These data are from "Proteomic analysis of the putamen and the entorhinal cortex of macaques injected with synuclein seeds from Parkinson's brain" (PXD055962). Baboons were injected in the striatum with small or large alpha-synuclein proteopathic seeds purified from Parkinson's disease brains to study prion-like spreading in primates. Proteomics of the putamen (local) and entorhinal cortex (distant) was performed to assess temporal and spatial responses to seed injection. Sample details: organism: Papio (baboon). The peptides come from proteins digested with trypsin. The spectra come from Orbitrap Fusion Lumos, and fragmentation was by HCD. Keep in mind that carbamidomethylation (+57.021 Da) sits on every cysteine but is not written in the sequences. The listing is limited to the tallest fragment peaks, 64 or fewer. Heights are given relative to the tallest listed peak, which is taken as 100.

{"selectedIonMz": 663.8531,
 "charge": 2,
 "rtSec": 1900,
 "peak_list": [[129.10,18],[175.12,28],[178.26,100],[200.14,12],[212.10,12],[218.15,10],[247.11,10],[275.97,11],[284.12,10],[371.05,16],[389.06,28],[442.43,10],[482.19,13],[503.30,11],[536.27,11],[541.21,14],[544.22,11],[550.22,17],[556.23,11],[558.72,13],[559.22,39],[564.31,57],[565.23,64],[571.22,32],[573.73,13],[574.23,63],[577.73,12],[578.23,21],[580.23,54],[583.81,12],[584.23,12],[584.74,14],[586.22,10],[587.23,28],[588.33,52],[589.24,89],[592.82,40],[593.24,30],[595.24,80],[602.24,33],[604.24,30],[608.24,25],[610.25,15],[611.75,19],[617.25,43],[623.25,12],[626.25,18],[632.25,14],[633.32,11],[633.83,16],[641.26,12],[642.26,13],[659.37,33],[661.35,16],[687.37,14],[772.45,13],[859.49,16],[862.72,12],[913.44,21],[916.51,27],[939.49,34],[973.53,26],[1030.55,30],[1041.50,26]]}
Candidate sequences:
- AAGPGGGSLAPSSVAK (prob. 99%)
PTMs: none | Calculated monoisotopic mass: 1325.6939 Da | Precursor mass error: -1.7 ppm | Matched intensity: 21% | Backbone bonds with an ion: 10 of 15 | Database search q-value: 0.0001 | From protein: APC membrane recruitment protein 2 (AMER2, A0A096N0C8) | Observed mass: 1325.692 Da
Fragment annotation: 129.10 is y1-H2O, 200.14 is y2-H2O, 218.15 is y2, 564.31 is y13++, 583.81 is y14-H2O++, 588.33 is y6, 592.82 is y14++, 659.37 is y7, 772.45 is y8, 859.49 is y9, 916.51 is y10, 973.53 is y11, 1030.55 is y12